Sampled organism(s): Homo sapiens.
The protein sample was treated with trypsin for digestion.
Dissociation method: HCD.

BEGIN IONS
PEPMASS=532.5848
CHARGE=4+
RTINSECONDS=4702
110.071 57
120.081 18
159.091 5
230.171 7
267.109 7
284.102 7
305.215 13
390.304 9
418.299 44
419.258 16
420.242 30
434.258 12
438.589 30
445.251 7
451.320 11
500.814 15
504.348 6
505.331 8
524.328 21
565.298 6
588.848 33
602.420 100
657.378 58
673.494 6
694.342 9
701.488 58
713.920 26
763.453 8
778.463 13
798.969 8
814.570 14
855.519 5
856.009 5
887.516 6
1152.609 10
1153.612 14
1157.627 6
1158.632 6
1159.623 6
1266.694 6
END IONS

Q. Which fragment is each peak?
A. 110.071 = Imm-H; 267.109 = int HE; 305.215 = whole tag; 390.304 = a1; 418.299 = b1; 438.589 = y8(3+); 451.320 = y1; 524.328 = y6(2+); 588.848 = y7(2+); 602.420 = b3; 657.378 = y8(2+); 673.494 = a4; 701.488 = b4; 713.920 = y9(2+); 763.453 = y10(2+); 778.463 = y4; 798.969 = y11(2+); 814.570 = b5; 855.519 = y12(2+)

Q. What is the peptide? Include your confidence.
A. (tmtpro)-LLAVIHELRPTEK(tmtpro) (99%)